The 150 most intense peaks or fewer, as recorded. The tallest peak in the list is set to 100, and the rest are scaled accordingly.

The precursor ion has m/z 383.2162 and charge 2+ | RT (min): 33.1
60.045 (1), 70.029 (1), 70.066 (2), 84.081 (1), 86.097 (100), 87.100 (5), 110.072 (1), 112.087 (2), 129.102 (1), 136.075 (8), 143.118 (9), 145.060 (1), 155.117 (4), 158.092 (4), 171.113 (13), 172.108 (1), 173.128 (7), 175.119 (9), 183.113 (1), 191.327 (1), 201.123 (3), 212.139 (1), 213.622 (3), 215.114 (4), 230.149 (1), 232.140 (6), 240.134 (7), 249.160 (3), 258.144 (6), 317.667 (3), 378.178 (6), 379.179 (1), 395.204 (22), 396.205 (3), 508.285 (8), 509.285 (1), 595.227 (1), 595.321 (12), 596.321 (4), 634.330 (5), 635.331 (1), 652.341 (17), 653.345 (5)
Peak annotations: 86.10 = immonium L/I, 395.20 = y3+, 652.34 = y6+, 171.11 = b2+, 595.32 = y5+, 143.12 = a2+, 175.12 = y1+, 136.08 = immonium Y, 508.29 = y4+, 240.13 = b3-H2O+, 173.13 = int(SL-CO), 232.14 = y2+, 258.14 = b3+, 378.18 = y3-NH3+, 653.35 = y6+ isotope, 87.10 = immonium L/I isotope, 634.33 = y6-H2O+, 215.11 = y2-NH3+, 158.09 = y1-NH3+, 596.32 = y5+ isotope, 317.67 = y6-H2O++, 201.12 = int(SL), 396.21 = y3+ isotope, 112.09 = immonium R-NH3, 60.05 = immonium S, 509.29 = y4+ isotope, 183.11 = int(SL-H2O), 230.15 = a3+, 145.06 = int(GS), 379.18 = y3-NH3+ isotope, 635.33 = y6-H2O+ isotope
Call: LGSLYGR [very strong]
PTMs: none
Theoretical neutral mass: 764.4181 Da
Matched intensity: 93%
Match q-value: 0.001
Protein: Transglutaminase-like domain-containing protein (DPMN_165243, A0A9D4EVQ6)
Protein's organism: Dreissena polymorpha
Measured neutral mass: 764.418 Da

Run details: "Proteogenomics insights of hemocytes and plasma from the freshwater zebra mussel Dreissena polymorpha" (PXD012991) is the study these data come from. Biological source: Dreissena polymorpha. Enzyme: trypsin. MS instrument: Q Exactive.